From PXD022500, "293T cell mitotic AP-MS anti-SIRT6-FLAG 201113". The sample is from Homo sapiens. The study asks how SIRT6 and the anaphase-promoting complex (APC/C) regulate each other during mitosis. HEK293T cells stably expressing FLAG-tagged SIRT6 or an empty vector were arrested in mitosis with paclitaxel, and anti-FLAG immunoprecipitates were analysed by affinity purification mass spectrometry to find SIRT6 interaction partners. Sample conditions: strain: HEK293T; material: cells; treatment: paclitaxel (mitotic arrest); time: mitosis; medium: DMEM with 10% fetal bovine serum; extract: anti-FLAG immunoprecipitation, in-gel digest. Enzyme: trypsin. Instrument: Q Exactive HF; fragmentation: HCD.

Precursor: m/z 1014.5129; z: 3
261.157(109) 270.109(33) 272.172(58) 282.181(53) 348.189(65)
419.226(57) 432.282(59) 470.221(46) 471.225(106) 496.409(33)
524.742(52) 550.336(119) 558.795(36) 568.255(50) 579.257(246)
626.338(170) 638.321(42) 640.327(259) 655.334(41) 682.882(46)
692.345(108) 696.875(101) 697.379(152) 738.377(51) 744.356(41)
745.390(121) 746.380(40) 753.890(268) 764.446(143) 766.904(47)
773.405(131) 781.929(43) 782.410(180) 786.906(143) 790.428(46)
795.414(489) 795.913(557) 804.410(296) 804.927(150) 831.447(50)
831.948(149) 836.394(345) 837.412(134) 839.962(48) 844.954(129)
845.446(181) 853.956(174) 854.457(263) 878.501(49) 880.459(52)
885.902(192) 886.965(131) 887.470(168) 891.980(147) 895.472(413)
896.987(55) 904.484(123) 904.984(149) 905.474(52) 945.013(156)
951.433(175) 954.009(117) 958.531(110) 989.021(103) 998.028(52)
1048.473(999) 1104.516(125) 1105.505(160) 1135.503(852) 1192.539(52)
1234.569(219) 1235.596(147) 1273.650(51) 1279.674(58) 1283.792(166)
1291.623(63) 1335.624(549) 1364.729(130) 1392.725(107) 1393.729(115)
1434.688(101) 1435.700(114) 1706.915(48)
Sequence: LK[+57.0215]TNHIGHTGYLNTVTVSPDGSLC[+57.0215]ASGGK
Match probability: 40%
Also possible: [+57.0215]-LKTNHIGHTGYLNTVTVSPDGSLC[+57.0215]ASGGK - 15%; LKTNH[+57.0215]IGHTGYLNTVTVSPDGSLC[+57.0215]ASGGK - 10%; LKTNHIGH[+57.0215]TGYLNTVTVSPDGSLC[+57.0215]ASGGK - 5%; another sequence or form - 30%
The peaks do not settle the modification site.
Neutral mass: 3040.517 Da
Ion assignments (first sequence): {"y3": 261.157, "internal-PDG": 270.109, "b2-NH3": 282.181, "y4": 348.189, "y5": 419.226, "y11++": 524.742, "b10++": 558.795, "y12++": 568.255, "y6": 579.257, "b11++": 640.327, "y7": 692.345, "b12++": 696.875, "b12++ 13C": 697.379, "b13-NH3++": 745.390, "b13++": 753.890, "b6": 764.446, "b14-H2O++": 795.414, "b14-NH3++": 795.913, "b14++": 804.410, "y9": 836.394, "b15-H2O++": 844.954, "b15-NH3++": 845.446, "b15++": 853.956, "b15++ 13C": 854.457, "b16-H2O++": 895.472, "b16++": 904.484, "b16++ 13C": 904.984, "b17-H2O++": 945.013, "y10": 951.433, "b17++": 954.009, "b8": 958.531, "b18-NH3++": 989.021, "y11": 1048.473, "y12": 1135.503, "y13": 1234.569, "b11": 1279.674, "y14": 1335.624, "b12": 1392.725, "b12 13C": 1393.729, "y15": 1434.688, "y15 13C": 1435.700, "b15": 1706.915}